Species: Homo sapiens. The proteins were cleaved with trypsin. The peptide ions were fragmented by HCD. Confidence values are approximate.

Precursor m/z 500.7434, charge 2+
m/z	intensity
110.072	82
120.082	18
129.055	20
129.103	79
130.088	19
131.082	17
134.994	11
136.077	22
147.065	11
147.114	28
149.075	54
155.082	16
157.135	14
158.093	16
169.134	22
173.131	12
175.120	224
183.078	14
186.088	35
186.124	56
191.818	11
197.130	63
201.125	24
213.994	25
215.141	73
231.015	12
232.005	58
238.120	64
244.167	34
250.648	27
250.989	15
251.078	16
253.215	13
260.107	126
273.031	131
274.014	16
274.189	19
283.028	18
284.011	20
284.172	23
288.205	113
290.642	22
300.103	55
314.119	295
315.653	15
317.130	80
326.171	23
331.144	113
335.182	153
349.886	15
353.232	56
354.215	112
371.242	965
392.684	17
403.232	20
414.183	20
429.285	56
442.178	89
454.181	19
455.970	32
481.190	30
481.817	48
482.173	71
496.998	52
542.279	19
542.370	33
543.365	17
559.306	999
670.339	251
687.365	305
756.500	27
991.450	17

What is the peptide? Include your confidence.
(-17.03)-QAMQGMPVR
Confidence in the match: 99%
Could also be: none in contention

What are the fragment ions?
a2 = 155.082, y1-17 = 158.093, int(PV-28) = 169.134, y1 = 175.120, b2 = 183.078, int(QG) = 186.088, int(PV) = 197.130, int(MQ) = 260.107, y2 = 274.189, b3 = 314.119, int(MQG) = 317.130, int(AMQ) = 331.144, y3-18 = 353.232, y3-17 = 354.215, y3 = 371.242, a4 = 414.183, b4 = 442.178, b5-18 = 481.190, b5-17 = 482.173, y5-17 = 542.279, y5 = 559.306, y6-17 = 670.339, y6 = 687.365

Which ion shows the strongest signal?
Identity of m/z 559.306: y5 - the last 5 residues (GMPVR), charge 1+.

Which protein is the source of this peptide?
Metastasis-associated protein MTA3 (MTA3, Q9BTC8), residues 445 to 453.

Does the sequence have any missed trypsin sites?
There are none.